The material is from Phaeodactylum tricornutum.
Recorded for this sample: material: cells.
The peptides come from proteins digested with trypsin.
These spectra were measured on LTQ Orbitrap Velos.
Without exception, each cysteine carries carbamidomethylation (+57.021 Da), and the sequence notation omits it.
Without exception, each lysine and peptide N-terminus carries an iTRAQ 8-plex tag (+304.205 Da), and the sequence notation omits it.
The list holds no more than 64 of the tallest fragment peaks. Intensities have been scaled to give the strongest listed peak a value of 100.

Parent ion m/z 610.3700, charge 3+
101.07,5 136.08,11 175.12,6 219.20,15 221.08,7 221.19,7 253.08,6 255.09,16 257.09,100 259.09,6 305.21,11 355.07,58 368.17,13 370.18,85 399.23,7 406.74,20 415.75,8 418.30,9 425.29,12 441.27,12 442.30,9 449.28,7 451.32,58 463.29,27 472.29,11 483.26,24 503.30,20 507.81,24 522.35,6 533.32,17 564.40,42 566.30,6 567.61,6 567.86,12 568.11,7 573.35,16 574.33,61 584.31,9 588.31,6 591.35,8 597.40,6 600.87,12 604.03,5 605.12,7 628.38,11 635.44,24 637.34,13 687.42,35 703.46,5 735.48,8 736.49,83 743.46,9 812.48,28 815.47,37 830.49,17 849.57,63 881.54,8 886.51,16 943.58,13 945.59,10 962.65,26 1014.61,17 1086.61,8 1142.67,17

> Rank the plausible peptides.
LN(deam)PLSLAQIASAVAR - 99%

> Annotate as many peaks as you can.
101.07	imm Q
175.12	y1
305.21	intact tag
399.23	y4-NH3
418.30	b1
503.30	y5
533.32	b2
574.33	y6
591.35	y12-H2O(2+)
687.42	y7
743.46	b4
812.48	b5-H2O
815.47	y8
830.49	b5
886.51	y9
943.58	b6
1014.61	b7
1086.61	y11
1142.67	b8

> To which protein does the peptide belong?
PSD13 N-terminal domain-containing protein (PTTT1_LOCUS53481, A0A8J9T7K4), residues 87 to 101.

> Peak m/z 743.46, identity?
The m/z 743.46 peak is b4, meaning the first 4 residues (LNPL), charge 1+.